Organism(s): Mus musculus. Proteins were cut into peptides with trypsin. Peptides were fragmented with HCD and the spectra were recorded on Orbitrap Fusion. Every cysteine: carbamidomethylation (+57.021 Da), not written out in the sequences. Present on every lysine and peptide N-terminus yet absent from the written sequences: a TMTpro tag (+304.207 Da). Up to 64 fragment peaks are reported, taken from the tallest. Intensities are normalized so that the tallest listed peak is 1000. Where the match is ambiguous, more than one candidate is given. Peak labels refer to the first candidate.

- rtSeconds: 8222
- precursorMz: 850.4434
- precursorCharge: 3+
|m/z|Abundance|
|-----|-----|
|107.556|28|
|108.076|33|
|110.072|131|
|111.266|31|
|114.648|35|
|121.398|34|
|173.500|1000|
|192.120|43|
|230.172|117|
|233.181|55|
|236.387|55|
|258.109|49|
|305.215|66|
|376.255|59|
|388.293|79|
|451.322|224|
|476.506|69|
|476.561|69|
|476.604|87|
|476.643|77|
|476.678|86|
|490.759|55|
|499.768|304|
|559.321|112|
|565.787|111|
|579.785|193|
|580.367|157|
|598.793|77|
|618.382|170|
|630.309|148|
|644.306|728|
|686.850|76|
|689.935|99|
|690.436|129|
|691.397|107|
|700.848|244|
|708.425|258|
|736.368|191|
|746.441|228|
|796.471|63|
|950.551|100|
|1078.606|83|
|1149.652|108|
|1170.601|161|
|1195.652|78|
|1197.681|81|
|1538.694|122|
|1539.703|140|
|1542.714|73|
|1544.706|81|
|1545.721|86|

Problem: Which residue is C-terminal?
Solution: It is lysine (K).

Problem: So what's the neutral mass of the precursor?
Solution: 2548.308 Da, calculated as (m/z − 1.00728) × 3.

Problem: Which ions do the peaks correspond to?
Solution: {"b_8 2+": 644.31, "b_6 2+": 499.77, "y_3": 708.43, "b_9 2+": 700.85, "b_4": 746.44, "y_1": 451.32, "b_7 2+": 579.79, "b_10 2+": 736.37, "b_3": 618.38, "y_2": 580.37, "H immonium": 110.07, "y_7": 1149.65, "y_3-NH3": 691.40, "y_5": 950.55, "y_6": 1078.61, "cleaved tag": 305.22, "b_1": 376.26, "b_6-H2O 2+": 490.76, "int(EQ)": 258.11}

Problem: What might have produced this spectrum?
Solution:
1. ALEQHDCEIAQEIQEK, 0.99

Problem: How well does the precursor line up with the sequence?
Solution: The calculated value is m/z 850.4436, and the resulting error is -0.2 ppm.

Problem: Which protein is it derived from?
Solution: Coiled-coil domain-containing protein 50 (Ccdc50, Q810U5), residues 79 to 94.

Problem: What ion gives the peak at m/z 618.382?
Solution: Peak m/z 618.382 -> b_3: the first 3 residues (ALE), charge 1+.

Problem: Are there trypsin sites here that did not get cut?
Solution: No, none.